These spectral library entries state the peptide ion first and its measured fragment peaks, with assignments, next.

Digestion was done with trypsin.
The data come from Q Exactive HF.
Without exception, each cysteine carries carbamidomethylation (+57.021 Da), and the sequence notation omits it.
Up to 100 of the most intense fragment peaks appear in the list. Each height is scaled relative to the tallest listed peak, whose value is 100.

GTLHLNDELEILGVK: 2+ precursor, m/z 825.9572
120.081 : 78;
129.102 : 72 [y1-H2O];
130.087 : 38 [y1-NH3];
136.076 : 64;
144.081 : 25;
147.113 : 84 [y1];
157.133 : 13;
159.092 : 23;
169.133 : 34;
171.092 : 20;
171.112 : 10;
173.128 : 64;
175.119 : 37;
183.113 : 11;
183.149 : 12;
185.129 : 11;
187.144 : 21;
197.129 : 37;
199.181 : 75;
201.123 : 89;
203.102 : 23;
210.025 : 12;
211.118 : 24;
211.143 : 13;
212.103 : 21;
213.123 : 72;
215.138 : 21;
219.113 : 23;
223.155 : 34;
227.175 : 33;
228.134 : 23;
230.077 : 13;
231.096 : 37;
235.144 : 13;
239.114 : 41;
246.181 : 11 [y2];
251.150 : 38;
254.149 : 19 [b3-H2O];
263.139 : 21;
272.160 : 76 [b3];
276.100 : 10;
284.161 : 20;
303.203 : 58 [y3];
341.184 : 13;
345.104 : 23;
348.154 : 22;
381.225 : 46 [a4];
409.220 : 69 [b4];
416.287 : 59 [y4];
437.286 : 30;
447.261 : 37;
465.283 : 47 [TLHL internal];
494.309 : 27 [a5];
522.304 : 41 [b5];
529.370 : 22 [y5];
561.775 : 13 [b10²⁺];
596.793 : 13;
597.280 : 10;
630.821 : 31;
633.330 : 26;
639.346 : 36;
639.837 : 32;
676.376 : 11;
690.378 : 100 [y12²⁺];
692.354 : 22;
704.368 : 18;
711.332 : 10;
714.327 : 11;
813.382 : 12;
817.452 : 44 [prec-NH3²⁺];
823.446 : 11;
880.417 : 21 [b8];
898.439 : 11;
930.542 : 14;
974.485 : 24;
993.489 : 13 [b9];
994.502 : 23;
1015.564 : 20 [y9];
1058.462 : 48;
1077.574 : 50;
1078.554 : 25;
1092.538 : 10;
1112.491 : 29;
1122.540 : 55 [b10];
1129.605 : 84 [y10];
1171.542 : 21;
1178.585 : 22;
1192.573 : 12;
1218.611 : 10 [b11-NH3];
1225.572 : 11;
1233.520 : 29;
1235.631 : 43 [b11];
1242.696 : 70 [y11];
1243.680 : 29;
1265.630 : 40;
1266.610 : 23;
1272.599 : 11;
1379.734 : 21 [y12];
1405.723 : 23 [b13];
1451.670 : 11
Conf.: 99%

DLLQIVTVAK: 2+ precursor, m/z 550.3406
80.092 : 2;
84.045 : 6 [immonium Q-NH3];
84.081 : 4 [immonium K-NH3];
86.097 : 100 [immonium L/I];
88.040 : 3 [a1];
94.277 : 3;
102.055 : 3;
104.053 : 3;
110.072 : 10;
120.081 : 37;
121.094 : 3;
129.102 : 13 [y1-H2O];
130.087 : 4 [y1-NH3];
136.076 : 15;
143.118 : 3;
147.112 : 5 [y1];
173.127 : 3;
175.119 : 4;
183.113 : 4;
185.164 : 4;
197.129 : 3;
199.181 : 4;
201.123 : 46 [a2];
215.140 : 5;
218.150 : 5 [y2];
229.118 : 28 [b2];
233.164 : 6;
242.149 : 11 [LQ internal];
244.089 : 3;
253.601 : 3;
261.159 : 5;
266.896 : 3;
305.582 : 3;
370.737 : 3 [y7-H2O²⁺];
394.169 : 3;
418.267 : 5 [y4];
430.117 : 3;
517.331 : 12 [y5];
591.283 : 3;
604.906 : 3;
630.415 : 15 [y6];
741.455 : 4 [y7-NH3];
758.472 : 10 [y7];
838.426 : 10;
871.560 : 4 [y8]
Conf.: 99%

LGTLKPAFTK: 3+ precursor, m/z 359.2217
84.045 : 2;
84.081 : 17 [immonium K-NH3];
86.097 : 100 [immonium L/I];
104.053 : 3;
110.071 : 3;
115.087 : 3;
120.081 : 11 [immonium F];
127.087 : 1;
129.102 : 37 [y1-H2O];
130.086 : 9 [y1-NH3];
136.076 : 11;
141.102 : 2 [PA-CO internal];
143.118 : 5 [a2];
147.113 : 22 [y1];
157.134 : 4;
159.076 : 4 [GT internal];
159.091 : 3;
169.097 : 4 [PA internal];
169.133 : 2;
171.113 : 4 [b2];
173.128 : 4;
175.119 : 7;
183.113 : 1;
185.129 : 2;
185.165 : 5;
187.144 : 5 [TL-CO internal];
197.129 : 6 [TL-H2O internal];
199.180 : 4;
201.124 : 4;
209.103 : 1;
211.119 : 2;
213.160 : 2;
215.139 : 3 [TL internal];
223.107 : 3;
226.155 : 3 [KP internal];
228.134 : 3;
235.144 : 1;
242.186 : 3 [LK internal];
244.166 : 3 [a3];
246.180 : 2;
248.160 : 6 [y2];
249.160 : 2;
254.150 : 4 [b3-H2O];
260.196 : 3;
272.162 : 1 [b3];
316.164 : 3 [PAF internal];
333.190 : 2;
339.674 : 1;
341.021 : 4;
395.228 : 2 [y3];
404.230 : 1;
417.212 : 1 [PAFT internal];
466.263 : 2 [y4];
472.781 : 5 [y9-H2O²⁺];
475.265 : 3;
481.786 : 3 [y9²⁺];
490.286 : 3;
545.308 : 2 [y5-H2O];
563.317 : 15 [y5];
603.362 : 3;
691.415 : 5 [y6]
Conf.: 99%

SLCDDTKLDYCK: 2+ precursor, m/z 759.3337
114.278 : 2;
115.022 : 2;
121.099 : 2;
129.102 : 27 [y1-H2O];
130.065 : 2;
130.086 : 12 [y1-NH3];
133.043 : 54 [immonium C(cam)];
136.075 : 14 [immonium Y];
143.118 : 13;
147.113 : 18 [y1];
158.417 : 2;
160.042 : 8;
170.406 : 1;
171.112 : 3;
173.128 : 100 [a2];
175.119 : 7;
178.053 : 21;
181.097 : 4;
185.056 : 2;
199.180 : 3;
201.123 : 21 [b2];
210.025 : 11;
212.042 : 2;
212.515 : 2;
229.116 : 1 [LD internal];
234.145 : 3;
251.051 : 2;
252.037 : 2;
274.123 : 2 [LC internal];
276.065 : 11 [CD internal];
289.132 : 3 [y2-H2O];
307.143 : 25 [y2];
324.100 : 3 [YC internal];
361.152 : 6 [b3];
371.236 : 3;
391.091 : 15 [CDD internal];
446.447 : 2;
464.234 : 2 [y7²⁺];
470.206 : 24 [y3];
474.764 : 9;
476.183 : 2 [b4];
492.134 : 6;
573.289 : 4;
579.261 : 2 [y9²⁺];
585.236 : 18 [y4];
586.229 : 2;
624.839 : 4;
650.265 : 4 [y10-H2O²⁺];
650.764 : 6 [y10-NH3²⁺];
659.274 : 39 [y10²⁺];
680.306 : 3 [y5-H2O];
688.309 : 2;
698.314 : 16 [y5];
715.818 : 8 [y11²⁺];
733.315 : 3;
750.329 : 4 [prec-H2O²⁺];
782.388 : 3;
826.402 : 7 [y6];
848.337 : 7;
915.421 : 2 [b8-H2O];
927.458 : 13 [y7];
933.423 : 3 [b8];
944.480 : 3;
1011.413 : 8;
1042.481 : 13 [y8];
1048.454 : 11 [b9];
1049.471 : 2;
1139.478 : 3;
1157.505 : 19 [y9];
1223.512 : 2;
1299.532 : 3 [y10-H2O];
1317.547 : 25 [y10]
Conf.: 99%

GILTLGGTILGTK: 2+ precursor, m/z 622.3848
86.097 : 100 [immonium L/I];
92.017 : 2;
101.071 : 7;
102.055 : 3;
104.053 : 3;
110.071 : 8;
120.081 : 13;
121.095 : 2;
129.066 : 2;
129.102 : 12 [y1-H2O];
130.064 : 2;
130.086 : 2 [y1-NH3];
136.075 : 12;
141.101 : 2;
143.118 : 18 [a2];
147.113 : 8 [y1];
159.077 : 2 [GT internal];
159.092 : 3;
169.133 : 4;
171.075 : 7;
171.113 : 13 [b2];
173.128 : 7;
175.118 : 8;
183.112 : 2;
183.149 : 3;
185.164 : 3;
187.144 : 7 [LT-CO internal];
197.128 : 11 [LT-H2O internal];
199.108 : 2;
199.180 : 8;
201.123 : 3;
215.138 : 11 [LT internal];
217.135 : 2;
219.079 : 22;
225.121 : 2;
242.149 : 2;
243.133 : 8;
247.075 : 19;
254.149 : 4;
272.163 : 2;
284.196 : 4 [b3];
304.162 : 3;
305.181 : 8 [y3];
310.210 : 2;
311.171 : 2;
329.182 : 3 [TLGG internal];
367.232 : 9 [b4-H2O];
373.206 : 3;
385.243 : 3 [b4];
389.933 : 2;
394.023 : 2;
412.036 : 4;
418.263 : 7 [y4];
442.266 : 13;
445.273 : 2;
567.318 : 2;
574.315 : 2;
666.377 : 3;
687.398 : 8;
689.415 : 8 [y7];
746.438 : 31 [y8];
859.524 : 14 [y9];
883.517 : 14;
960.574 : 14 [y10];
961.559 : 7;
1127.412 : 2
Conf.: 99%